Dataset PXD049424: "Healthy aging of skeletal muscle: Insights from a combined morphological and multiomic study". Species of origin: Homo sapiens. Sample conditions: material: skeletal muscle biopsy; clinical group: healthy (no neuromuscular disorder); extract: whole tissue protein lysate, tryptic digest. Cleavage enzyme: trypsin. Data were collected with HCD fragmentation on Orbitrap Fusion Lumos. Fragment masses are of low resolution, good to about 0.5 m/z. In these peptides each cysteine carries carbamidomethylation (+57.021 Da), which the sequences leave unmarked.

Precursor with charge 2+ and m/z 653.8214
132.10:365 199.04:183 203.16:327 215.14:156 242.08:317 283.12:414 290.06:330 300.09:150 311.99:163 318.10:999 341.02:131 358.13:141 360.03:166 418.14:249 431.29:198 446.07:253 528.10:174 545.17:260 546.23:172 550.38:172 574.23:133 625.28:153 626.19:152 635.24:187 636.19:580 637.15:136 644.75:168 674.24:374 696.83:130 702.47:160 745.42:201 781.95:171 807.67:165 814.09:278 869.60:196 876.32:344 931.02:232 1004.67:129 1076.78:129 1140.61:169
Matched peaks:
| m/z | ion |
|---|---|
| 132.10 | y1 |
| 203.16 | y2 |
| 318.10 | b3 |
| 528.10 | b5 |
| 300.09 | b3-H2O |
| 290.06 | a3 |
| 431.29 | y4 or b4 |
| 876.32 | y8 or b8 |
| 644.75 | p-H2O++ |
Candidate: (+27.99)-TGMLPANYVEAI - 85%
Mods: formylation on the N-terminus
Formula: C58H91N13O19S
Precursor error: +0.6 ppm
Bonds covered: 4 of 11
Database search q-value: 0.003
Observed mass: 1305.628 Da